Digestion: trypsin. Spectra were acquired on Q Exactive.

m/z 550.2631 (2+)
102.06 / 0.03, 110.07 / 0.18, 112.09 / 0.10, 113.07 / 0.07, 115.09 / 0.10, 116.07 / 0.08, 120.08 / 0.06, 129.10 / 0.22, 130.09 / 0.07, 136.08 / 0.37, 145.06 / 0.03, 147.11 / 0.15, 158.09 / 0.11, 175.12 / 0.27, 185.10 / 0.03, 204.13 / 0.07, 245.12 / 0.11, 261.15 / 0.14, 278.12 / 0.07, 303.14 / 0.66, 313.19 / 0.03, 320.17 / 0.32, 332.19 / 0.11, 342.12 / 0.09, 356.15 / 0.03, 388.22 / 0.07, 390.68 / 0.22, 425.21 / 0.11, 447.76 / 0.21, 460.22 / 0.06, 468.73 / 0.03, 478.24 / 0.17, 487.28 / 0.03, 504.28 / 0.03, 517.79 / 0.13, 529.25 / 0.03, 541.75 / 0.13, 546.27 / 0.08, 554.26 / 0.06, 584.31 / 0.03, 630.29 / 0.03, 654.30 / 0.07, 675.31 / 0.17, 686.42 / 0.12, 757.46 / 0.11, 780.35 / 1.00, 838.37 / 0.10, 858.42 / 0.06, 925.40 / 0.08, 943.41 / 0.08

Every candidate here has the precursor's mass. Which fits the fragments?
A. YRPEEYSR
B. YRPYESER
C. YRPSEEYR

Option A: YRPEEYSR. b and y ions that find a matching peak: 11 for A, 6 for B and 6 for C.

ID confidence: almost certain
Explained peaks:
102.06  immonium E
112.09  immonium R-17
136.08  immonium Y
158.09  y_1-17
175.12  y_1
245.12  y_2-17
303.14  b_2-17
320.17  b_2
356.15  PEE internal
390.68  y_6^2
425.21  y_3
460.22  y_7-17^2
468.73  y_7^2
541.75  p-17^2
546.27  b_4
554.26  y_4
675.31  b_5
780.35  y_6
838.37  b_6
925.40  b_7